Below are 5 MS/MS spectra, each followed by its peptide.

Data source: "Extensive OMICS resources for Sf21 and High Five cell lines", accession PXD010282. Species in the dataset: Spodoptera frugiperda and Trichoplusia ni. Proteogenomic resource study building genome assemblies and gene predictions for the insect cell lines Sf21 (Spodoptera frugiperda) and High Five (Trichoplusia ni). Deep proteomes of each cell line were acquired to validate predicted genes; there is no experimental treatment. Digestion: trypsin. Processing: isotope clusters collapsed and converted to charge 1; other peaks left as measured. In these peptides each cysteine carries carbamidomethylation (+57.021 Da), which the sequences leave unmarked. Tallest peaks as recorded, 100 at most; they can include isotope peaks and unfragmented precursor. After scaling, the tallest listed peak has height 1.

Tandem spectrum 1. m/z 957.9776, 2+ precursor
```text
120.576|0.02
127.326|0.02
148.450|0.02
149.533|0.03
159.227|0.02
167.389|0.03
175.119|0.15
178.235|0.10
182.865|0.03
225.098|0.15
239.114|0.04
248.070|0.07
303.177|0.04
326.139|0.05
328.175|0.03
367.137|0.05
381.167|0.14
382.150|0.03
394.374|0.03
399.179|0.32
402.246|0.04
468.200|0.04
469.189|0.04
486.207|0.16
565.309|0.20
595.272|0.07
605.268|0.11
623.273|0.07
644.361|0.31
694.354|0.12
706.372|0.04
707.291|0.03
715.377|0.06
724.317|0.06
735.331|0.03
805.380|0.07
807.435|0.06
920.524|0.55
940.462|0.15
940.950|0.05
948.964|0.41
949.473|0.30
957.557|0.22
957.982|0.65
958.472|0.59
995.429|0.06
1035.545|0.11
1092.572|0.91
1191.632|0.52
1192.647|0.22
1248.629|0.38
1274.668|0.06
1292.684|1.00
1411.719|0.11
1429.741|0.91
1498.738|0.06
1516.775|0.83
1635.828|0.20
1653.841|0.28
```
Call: FNHSHTVGDLLEYVQR
Confidence: 0.99
Also possible: none in contention
Molecular formula: C85H127N25O26; Error: +1.2 ppm; Cleavages seen: 14 of 15; Neutral mass: 1913.941 Da
Explained peaks:
175.119 → y1
225.098 → internal-HS
239.114 → internal-HT
303.177 → y2
381.167 → b3-H2O
382.150 → b3-NH3
399.179 → b3
402.246 → y3
468.200 → b4-H2O
469.189 → b4-NH3
486.207 → b4
565.309 → y4
595.272 → a5
605.268 → b5-H2O
623.273 → b5
694.354 → y5
706.372 → y12-H2O^2+
707.291 → b6-NH3
715.377 → y12^2+
724.317 → b6
805.380 → b7-H2O
807.435 → y6
920.524 → y7
948.964 → prec-H2O^2+
949.473 → prec-H2O^2+ 13C
957.982 → prec^2+
995.429 → b9
1035.545 → y8
1092.572 → y9
1191.632 → y10
1274.668 → y11-H2O
1292.684 → y11
1411.719 → y12-H2O
1429.741 → y12
1516.775 → y13
1635.828 → y14-H2O
1653.841 → y14

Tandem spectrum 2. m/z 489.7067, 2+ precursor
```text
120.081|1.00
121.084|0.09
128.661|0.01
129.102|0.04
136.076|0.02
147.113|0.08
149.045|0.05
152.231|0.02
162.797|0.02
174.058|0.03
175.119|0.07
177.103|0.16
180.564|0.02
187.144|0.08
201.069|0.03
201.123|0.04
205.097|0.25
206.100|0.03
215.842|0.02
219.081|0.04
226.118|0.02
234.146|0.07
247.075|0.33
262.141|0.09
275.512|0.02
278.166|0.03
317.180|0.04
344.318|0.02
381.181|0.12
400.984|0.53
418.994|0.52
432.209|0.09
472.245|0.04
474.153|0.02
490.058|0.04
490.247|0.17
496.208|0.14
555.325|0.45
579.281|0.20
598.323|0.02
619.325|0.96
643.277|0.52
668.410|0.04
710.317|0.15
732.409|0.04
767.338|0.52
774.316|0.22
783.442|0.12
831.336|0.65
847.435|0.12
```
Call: FGMFDM(ox)SK
Confidence: 0.99
Also possible: none in contention
Molecular formula: C43H63N9O13S2; Error: +0.2 ppm; Cleavages seen: 7 of 7; Neutral mass: 977.399 Da
Explained peaks:
120.081 → Imm-F
121.084 → Imm-F 13C
129.102 → y1-H2O
147.113 → y1
177.103 → a2
205.097 → b2
206.100 → b2 13C
234.146 → y2
317.180 → y3-CH4SO
381.181 → y3
432.209 → y4-CH4SO
496.208 → y4
579.281 → y5-CH4SO
643.277 → y5
710.317 → y6-CH4SO
767.338 → y7-CH4SO
774.316 → y6
831.336 → y7

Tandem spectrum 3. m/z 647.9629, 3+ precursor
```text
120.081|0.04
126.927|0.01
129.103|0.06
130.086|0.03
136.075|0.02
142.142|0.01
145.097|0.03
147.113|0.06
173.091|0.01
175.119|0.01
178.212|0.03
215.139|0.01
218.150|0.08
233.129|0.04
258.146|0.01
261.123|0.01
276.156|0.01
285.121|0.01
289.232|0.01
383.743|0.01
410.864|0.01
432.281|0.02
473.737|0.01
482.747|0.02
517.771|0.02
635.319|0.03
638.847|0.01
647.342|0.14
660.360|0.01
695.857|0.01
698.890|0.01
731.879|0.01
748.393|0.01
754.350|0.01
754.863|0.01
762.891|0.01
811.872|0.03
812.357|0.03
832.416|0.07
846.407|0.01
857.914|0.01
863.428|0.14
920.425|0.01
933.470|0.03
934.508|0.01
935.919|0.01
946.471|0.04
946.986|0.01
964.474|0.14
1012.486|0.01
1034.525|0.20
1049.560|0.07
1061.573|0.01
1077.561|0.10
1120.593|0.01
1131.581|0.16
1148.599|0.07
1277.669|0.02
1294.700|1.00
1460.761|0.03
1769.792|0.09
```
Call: ATFDSDEDKTPMNTLEK
Confidence: 0.90
Also possible: none in contention
Molecular formula: C81H128N20O33S; Error: -0.2 ppm; Cleavages seen: 9 of 16; Neutral mass: 1940.867 Da
Explained peaks:
120.081 → Imm-F
129.103 → y1-H2O
130.086 → y1-NH3
145.097 → a2
147.113 → y1
173.091 → b2
258.146 → y2-H2O
276.156 → y2
754.350 → y13^2+
811.872 → y14^2+
832.416 → y7
933.470 → y8
935.919 → y16^2+
1061.573 → y9
1769.792 → y15

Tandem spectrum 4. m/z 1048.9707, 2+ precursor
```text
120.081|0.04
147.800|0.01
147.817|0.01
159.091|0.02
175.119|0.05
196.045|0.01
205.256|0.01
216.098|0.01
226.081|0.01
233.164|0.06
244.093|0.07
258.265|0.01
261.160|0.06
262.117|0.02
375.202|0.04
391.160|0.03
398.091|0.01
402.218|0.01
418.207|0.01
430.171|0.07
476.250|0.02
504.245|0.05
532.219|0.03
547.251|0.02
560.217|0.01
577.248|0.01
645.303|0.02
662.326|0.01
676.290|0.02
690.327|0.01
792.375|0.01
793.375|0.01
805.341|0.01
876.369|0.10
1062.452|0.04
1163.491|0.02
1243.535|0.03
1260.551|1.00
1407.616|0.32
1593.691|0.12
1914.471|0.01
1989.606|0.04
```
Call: LFNEWFPTWAEEEQDR
Confidence: 0.99
Also possible: none in contention
Molecular formula: C97H129N23O30; Error: -0.3 ppm; Cleavages seen: 13 of 15; Neutral mass: 2095.927 Da
Explained peaks:
120.081 → Imm-F
159.091 → Imm-W
175.119 → y1
216.098 → internal-NE-CO
226.081 → internal-NE-H2O
233.164 → a2
244.093 → internal-NE
261.160 → b2
262.117 → internal-FN
375.202 → b3
391.160 → internal-FNE
418.207 → y3
430.171 → internal-NEW
476.250 → a4
504.245 → b4
547.251 → y4
662.326 → a5
676.290 → y5
690.327 → b5
805.341 → y6
876.369 → y7
1062.452 → y8
1163.491 → y9
1243.535 → y10-NH3
1260.551 → y10
1407.616 → y11
1593.691 → y12

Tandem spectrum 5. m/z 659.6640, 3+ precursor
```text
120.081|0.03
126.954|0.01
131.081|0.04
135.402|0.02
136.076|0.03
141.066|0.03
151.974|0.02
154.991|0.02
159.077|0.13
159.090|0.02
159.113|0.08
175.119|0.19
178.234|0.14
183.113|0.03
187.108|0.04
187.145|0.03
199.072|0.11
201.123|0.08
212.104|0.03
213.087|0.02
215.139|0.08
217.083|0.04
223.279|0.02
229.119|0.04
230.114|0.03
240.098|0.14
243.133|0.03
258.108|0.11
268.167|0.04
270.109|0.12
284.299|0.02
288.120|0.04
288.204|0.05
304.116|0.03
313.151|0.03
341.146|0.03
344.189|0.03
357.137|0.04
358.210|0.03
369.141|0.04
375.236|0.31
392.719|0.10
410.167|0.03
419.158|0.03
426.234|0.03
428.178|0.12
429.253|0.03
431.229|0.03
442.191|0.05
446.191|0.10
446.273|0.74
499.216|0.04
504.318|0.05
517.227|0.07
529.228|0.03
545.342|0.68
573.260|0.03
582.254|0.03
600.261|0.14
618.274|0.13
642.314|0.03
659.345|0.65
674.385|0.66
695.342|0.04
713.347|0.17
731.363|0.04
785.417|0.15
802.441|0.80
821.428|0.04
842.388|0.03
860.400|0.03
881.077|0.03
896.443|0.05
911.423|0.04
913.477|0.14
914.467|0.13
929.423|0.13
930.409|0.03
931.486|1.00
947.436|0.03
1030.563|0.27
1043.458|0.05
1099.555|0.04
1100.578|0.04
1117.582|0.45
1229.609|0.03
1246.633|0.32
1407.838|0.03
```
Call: ASESAATLESVEQEVASLR
Confidence: 0.99
Also possible: none in contention
Molecular formula: C81H137N23O34; Error: +0.2 ppm; Cleavages seen: 16 of 18; Neutral mass: 1975.970 Da
Explained peaks:
131.081 → a2
141.066 → b2-H2O
159.077 → b2
159.113 → internal-SV-CO
175.119 → y1
183.113 → internal-SL-H2O
187.108 → internal-SV
187.145 → internal-TL-CO
199.072 → internal-SE-H2O
201.123 → internal-SL
212.104 → internal-SAA-H2O
215.139 → internal-TL
217.083 → internal-SE
229.119 → internal-VE
230.114 → internal-SAA
240.098 → internal-EQ-H2O
243.133 → internal-LE
258.108 → internal-EQ
270.109 → b3-H2O
288.120 → b3
288.204 → y2
304.116 → internal-SES
357.137 → b4-H2O
358.210 → y3-NH3
375.236 → y3
392.719 → y7-H2O^2+
428.178 → b5-H2O
446.191 → b5
446.273 → y4
499.216 → b6-H2O
517.227 → b6
545.342 → y5
600.261 → b7-H2O
618.274 → b7
674.385 → y6
713.347 → b8-H2O
731.363 → b8
785.417 → y7-NH3
802.441 → y7
842.388 → b9-H2O
860.400 → b9
913.477 → y8-H2O
914.467 → y8-NH3
929.423 → b10-H2O
931.486 → y8
947.436 → b10
1030.563 → y9
1117.582 → y10
1229.609 → y11-NH3
1246.633 → y11